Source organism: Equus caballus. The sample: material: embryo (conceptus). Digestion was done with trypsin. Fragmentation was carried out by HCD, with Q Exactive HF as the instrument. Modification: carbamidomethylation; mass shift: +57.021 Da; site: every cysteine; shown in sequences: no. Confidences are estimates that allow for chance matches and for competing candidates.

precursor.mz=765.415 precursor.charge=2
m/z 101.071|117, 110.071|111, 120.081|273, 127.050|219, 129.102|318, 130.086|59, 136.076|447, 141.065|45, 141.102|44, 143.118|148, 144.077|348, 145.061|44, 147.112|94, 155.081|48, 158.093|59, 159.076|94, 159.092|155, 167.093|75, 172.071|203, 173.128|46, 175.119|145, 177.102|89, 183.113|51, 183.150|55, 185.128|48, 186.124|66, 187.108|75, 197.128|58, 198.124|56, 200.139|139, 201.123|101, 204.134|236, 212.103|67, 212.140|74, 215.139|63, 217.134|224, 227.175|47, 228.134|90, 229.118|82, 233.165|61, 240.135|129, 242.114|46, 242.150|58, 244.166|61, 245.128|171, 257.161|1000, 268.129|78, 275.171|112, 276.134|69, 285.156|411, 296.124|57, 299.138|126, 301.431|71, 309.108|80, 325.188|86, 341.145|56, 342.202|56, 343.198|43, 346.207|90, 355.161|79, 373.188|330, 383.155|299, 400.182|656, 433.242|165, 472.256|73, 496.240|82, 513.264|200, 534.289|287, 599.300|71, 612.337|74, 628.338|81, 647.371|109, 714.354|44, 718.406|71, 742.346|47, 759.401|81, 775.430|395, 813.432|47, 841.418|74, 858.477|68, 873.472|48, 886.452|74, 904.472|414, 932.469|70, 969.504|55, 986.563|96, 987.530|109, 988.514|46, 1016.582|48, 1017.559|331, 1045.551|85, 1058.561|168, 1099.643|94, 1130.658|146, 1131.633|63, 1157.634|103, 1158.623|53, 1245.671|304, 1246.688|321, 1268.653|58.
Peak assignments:
147.112 → y1
204.134 → y2
612.337 → y6
759.401 → y7
858.477 → y8
987.530 → y9
1058.561 → y10
1157.634 → y11
245.128 → b2
373.188 → b3
472.256 → b4
129.102 → y1-H2O
130.086 → y1-NH3
186.124 → y2-H2O
187.108 → y2-NH3
969.504 → y9-H2O
1268.653 → y12-NH3
217.134 → a2
101.071 → imm(Q)
110.071 → imm(H)
120.081 → imm(F)
Peptide: PFQVAEVFTGHLGK
Estimated probability: 0.90
PTMs: none
Share of listed intensity explained: 21%
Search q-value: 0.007
Precursor neutral mass: 1528.815 Da
Specificity: one end was not made by the enzyme
Residues whose order the peaks leave open: P1-F2, T9-L12